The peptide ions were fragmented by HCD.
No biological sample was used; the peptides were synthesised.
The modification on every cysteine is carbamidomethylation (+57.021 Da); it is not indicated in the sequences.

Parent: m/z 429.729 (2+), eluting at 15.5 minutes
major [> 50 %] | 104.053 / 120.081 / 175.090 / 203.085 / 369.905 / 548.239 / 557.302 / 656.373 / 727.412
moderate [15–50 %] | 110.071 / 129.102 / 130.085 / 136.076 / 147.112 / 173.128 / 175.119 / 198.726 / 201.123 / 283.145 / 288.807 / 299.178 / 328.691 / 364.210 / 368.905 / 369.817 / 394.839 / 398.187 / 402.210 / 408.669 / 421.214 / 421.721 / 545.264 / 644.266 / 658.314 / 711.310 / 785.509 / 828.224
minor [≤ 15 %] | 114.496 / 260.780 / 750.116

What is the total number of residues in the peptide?
The peptide has 8 residues.

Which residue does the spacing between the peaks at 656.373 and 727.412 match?
Difference 71.039, in line with alanine (A) (residue mass 71.037).

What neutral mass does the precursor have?
That works out to 857.443 Da: (m/z − 1.00728) × 2.

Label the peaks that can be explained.
| m/z | ion |
|---|---|
| 147.11 | y1 |
| 557.30 | y5 |
| 656.37 | y6 |
| 328.69 | y6++ |
| 727.41 | y7 |
| 364.21 | y7++ |
| 203.09 | b2 |
| 129.10 | y1-H2O |
| 130.09 | y1-NH3 |
| 175.09 | a2 |
| 421.21 | parent-NH3++ |
| 104.05 | imm. M |
| 110.07 | imm. H |

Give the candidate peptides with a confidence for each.
* MAVSHSVK (confidence 95%)

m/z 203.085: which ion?
Ion: b2. m/z: 203.085. Corresponds to the first 2 residues (MA), charge 1+.

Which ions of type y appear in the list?
y1, y5, y6 and y7.

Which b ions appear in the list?
b2.